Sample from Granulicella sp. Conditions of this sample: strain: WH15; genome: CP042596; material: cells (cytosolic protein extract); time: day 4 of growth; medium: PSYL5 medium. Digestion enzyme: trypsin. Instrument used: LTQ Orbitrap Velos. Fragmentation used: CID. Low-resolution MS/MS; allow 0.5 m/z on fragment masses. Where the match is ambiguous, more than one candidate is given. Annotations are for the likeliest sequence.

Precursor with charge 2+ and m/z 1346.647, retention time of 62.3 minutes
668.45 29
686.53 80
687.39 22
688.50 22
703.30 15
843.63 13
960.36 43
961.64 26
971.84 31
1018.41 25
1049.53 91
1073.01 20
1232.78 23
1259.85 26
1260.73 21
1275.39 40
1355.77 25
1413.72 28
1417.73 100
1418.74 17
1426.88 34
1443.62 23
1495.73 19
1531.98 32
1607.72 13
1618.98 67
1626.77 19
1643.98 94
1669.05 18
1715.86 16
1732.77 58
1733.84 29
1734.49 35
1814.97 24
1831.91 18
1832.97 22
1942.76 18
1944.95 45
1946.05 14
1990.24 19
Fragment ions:
m/z 686.53: y6
m/z 1049.53: y9
m/z 1417.73: y13
m/z 1531.98: y14
m/z 1618.98: y15
m/z 1732.77: y16
m/z 1831.91: y17
m/z 1944.95: y18
m/z 960.36: b9
m/z 1275.39: b12
m/z 1443.62: b14
m/z 1643.98: b16
m/z 668.45: y6-H2O
m/z 1715.86: y16-NH3
m/z 1814.97: y17-NH3
m/z 843.63: b8-H2O
m/z 1355.77: b13-NH3
m/z 1626.77: b16-NH3
m/z 687.39: y6 13C
m/z 1418.74: y13 13C
m/z 1733.84: y16 13C
m/z 1832.97: y17 13C
m/z 1946.05: y18 13C
Peptide call: AEGYEVVLVNSNPASIM[Oxidation]TDPEVADR (good, 90%)
PTMs: oxidation on M17
Theoretical neutral mass: 2691.2698 Da
Explained intensity: 70%
Bond coverage: 9 of 24
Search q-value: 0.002
Precursor neutral mass: 2691.279 Da
Residues the ladder does not order: A1-V7, P13-A14, S15-I16, M17-D19, P20-R25